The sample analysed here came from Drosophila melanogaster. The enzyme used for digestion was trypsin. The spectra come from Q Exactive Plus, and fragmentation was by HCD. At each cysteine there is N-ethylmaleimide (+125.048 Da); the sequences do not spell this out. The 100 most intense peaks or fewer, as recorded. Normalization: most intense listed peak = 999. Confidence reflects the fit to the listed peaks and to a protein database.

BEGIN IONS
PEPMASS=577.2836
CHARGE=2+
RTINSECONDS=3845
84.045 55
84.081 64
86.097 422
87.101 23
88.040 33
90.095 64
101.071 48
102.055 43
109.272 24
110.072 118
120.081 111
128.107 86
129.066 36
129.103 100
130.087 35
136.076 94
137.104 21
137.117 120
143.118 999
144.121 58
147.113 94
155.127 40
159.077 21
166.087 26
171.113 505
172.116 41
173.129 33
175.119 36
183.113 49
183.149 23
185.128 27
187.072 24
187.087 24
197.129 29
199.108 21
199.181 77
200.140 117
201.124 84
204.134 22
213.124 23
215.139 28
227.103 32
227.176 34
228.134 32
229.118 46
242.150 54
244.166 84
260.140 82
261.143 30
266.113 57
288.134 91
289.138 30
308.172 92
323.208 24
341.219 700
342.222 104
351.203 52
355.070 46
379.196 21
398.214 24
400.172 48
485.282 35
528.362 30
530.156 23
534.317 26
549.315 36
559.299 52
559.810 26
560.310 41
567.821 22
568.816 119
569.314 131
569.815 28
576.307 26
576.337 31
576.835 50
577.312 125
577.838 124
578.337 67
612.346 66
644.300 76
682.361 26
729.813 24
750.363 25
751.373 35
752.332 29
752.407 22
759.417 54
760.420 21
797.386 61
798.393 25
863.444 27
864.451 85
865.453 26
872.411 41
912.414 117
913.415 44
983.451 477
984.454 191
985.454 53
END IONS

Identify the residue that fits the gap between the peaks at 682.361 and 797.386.
The gap comes to 115.025. The residue that fits is aspartate (D), residue mass 115.027.

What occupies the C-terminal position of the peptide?
K = lysine.

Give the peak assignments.
147.113 y1; 244.166 y2; 341.219 y3; 682.361 y5; 797.386 y6; 912.414 y7; 983.451 y8; 171.113 b2; 242.150 b3; 129.103 y1-H2O; 130.087 y1-NH3; 323.208 y3-H2O; 143.118 a2; 159.077 int AD-CO; 187.072 int AD; 530.156 int ADDC; 84.081 immonium K-NH3; 86.097 immonium L/I; 88.040 immonium D; 87.101 immonium L/I M+1; 144.121 a2 M+1; 172.116 b2 M+1; 342.222 y3 M+1; 798.393 y6 M+1; 913.415 y7 M+1; 984.454 y8 M+1; 985.454 y8 M+2

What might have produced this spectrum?
AVADDCIPPK
ID confidence: confident